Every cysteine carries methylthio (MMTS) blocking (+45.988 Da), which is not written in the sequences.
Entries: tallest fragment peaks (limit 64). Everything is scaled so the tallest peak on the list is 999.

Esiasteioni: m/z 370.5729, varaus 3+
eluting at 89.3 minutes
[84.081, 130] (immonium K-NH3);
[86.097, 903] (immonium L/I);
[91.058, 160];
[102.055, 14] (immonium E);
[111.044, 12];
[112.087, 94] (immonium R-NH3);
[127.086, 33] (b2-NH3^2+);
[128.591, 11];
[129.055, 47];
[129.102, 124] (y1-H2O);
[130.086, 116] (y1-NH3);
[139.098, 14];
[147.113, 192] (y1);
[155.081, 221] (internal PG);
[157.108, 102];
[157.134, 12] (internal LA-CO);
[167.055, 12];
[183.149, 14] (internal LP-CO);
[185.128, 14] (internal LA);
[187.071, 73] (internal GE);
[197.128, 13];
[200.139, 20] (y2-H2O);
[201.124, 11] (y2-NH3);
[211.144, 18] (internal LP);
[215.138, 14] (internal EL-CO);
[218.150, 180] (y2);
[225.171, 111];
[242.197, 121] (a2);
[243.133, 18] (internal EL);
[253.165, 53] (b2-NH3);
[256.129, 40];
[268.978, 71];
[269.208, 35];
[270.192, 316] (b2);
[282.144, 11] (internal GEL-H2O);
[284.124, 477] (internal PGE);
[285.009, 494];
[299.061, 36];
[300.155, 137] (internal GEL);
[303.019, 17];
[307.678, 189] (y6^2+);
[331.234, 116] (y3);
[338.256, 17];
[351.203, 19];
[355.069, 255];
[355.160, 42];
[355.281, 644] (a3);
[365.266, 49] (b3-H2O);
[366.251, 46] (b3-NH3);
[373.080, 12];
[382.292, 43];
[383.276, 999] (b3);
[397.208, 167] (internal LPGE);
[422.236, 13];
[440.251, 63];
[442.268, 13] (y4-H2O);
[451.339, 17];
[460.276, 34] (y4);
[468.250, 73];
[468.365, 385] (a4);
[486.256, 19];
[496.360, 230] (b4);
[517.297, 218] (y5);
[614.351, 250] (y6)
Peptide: RLLLPGELAK (99%)
Mods: none | Calculated mass: 1108.6968 Da | Error: +0.0 ppm | Share of listed intensity explained: 79% | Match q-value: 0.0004 | Residues whose order the peaks leave open: R1-L2

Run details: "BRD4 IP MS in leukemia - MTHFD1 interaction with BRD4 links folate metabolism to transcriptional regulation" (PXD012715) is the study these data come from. Organism of origin: Homo sapiens. Recorded for this sample: material: nuclear extract of leukemia cells; treatment: anti-BRD4 pull-down; extract: BRD4 immunopurification, on-bead digest. Enzymatic digestion was performed using trypsin. Fragmentation was carried out by HCD, with Q Exactive as the instrument.